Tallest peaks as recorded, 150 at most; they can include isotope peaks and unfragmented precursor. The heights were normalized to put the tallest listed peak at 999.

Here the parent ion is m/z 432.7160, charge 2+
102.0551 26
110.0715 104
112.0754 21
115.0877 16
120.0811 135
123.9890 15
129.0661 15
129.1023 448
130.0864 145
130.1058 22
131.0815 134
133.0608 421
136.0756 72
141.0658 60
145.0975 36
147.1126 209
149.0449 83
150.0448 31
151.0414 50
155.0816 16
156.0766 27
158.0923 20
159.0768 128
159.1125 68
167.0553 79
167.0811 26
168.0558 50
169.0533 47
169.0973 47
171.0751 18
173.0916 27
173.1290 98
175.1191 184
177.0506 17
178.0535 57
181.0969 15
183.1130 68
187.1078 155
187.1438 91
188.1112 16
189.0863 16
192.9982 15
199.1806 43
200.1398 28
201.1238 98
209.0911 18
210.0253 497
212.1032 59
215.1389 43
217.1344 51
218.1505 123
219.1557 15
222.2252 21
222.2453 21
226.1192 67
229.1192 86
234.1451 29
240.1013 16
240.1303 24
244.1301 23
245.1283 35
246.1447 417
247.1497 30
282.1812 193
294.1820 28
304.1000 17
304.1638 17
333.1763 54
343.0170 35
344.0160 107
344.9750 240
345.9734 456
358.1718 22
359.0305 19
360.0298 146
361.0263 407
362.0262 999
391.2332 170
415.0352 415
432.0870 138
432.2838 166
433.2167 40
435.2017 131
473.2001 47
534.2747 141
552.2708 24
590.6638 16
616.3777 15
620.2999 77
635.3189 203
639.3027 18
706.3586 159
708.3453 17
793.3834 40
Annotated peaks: 175.1191: y1 +R, 304.1638: y2 +E, 435.2017: y3 +M, 534.2747: y4 +V, 635.3189: y5 +T, 706.3586: y6 +A, 793.3834: y7 +S, 159.0768: b2 +AS, 158.0923: y1-NH3, 141.0658: b2-H2O, 212.1032: b3-H2O, 131.0815: a2, 102.0551: imm. E
Ranking:
  ASATVMER (confidence 90%)
Mods: none | Theoretical neutral mass: 863.4171 Da | Error: +0.4 ppm | Intensity explained: 14%

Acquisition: Enzymatic digestion was performed using trypsin. Which instrument? Orbitrap Fusion. Where isotope peaks gave a fragment's charge, it was converted to its singly charged m/z.